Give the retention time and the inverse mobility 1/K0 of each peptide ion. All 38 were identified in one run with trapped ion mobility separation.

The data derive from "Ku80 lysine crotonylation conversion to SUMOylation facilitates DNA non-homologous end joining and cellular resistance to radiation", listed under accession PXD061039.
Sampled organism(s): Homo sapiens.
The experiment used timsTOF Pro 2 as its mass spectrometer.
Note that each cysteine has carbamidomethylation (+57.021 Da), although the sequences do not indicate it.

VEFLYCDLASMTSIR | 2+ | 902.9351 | 75.5 min | 1.129
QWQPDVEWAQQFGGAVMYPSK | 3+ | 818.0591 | 74.5 min | 1.052
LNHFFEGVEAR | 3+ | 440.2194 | 23.7 min | 0.774
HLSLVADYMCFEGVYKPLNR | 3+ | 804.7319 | 60.7 min | 1.020
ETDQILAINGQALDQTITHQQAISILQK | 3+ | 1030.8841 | 71.8 min | 1.094
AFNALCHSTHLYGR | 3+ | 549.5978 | 17.5 min | 0.876
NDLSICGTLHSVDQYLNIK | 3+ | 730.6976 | 72.2 min | 0.973
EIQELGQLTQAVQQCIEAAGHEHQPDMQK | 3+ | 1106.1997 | 69.7 min | 1.174
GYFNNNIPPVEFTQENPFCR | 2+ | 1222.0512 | 70.9 min | 1.275
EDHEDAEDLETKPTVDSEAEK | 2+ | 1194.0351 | 13.0 min | 1.227
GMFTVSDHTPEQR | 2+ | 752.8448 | 17.1 min | 1.041
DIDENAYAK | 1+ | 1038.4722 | 9.5 min | 1.175
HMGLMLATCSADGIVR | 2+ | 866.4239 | 41.6 min | 1.128
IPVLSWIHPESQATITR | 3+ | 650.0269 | 58.2 min | 0.903
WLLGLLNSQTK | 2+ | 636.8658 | 65.0 min | 0.957
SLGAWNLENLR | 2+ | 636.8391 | 50.8 min | 0.965
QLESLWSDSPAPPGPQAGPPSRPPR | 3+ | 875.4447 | 41.6 min | 0.967
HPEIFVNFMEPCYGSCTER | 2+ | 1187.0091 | 54.4 min | 1.281
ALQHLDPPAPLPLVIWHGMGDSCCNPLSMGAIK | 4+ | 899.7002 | 79.3 min | 0.997
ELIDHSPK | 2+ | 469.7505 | 5.8 min | 0.842
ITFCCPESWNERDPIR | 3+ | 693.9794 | 42.1 min | 0.888
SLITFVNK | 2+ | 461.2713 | 32.9 min | 0.811
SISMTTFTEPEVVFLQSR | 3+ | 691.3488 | 77.5 min | 0.947
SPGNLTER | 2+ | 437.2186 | 1.7 min | 0.793
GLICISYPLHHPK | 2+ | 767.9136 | 29.9 min | 1.101
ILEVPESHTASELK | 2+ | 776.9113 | 23.5 min | 1.070
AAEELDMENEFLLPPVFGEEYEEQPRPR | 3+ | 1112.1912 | 79.0 min | 1.073
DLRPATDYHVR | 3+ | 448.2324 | 10.3 min | 0.772
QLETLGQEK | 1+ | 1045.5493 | 9.0 min | 1.120
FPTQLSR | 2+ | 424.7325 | 14.1 min | 0.789
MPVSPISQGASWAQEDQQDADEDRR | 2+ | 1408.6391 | 37.8 min | 1.332
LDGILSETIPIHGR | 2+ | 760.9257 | 45.3 min | 1.055
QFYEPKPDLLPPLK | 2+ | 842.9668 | 49.9 min | 1.120
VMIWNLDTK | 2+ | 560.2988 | 46.2 min | 0.910
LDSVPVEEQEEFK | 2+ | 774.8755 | 31.3 min | 1.036
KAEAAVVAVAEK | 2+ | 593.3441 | 8.2 min | 0.914
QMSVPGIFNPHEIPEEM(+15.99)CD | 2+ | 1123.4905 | 58.9 min | 1.220
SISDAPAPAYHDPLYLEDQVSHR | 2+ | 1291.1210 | 41.3 min | 1.330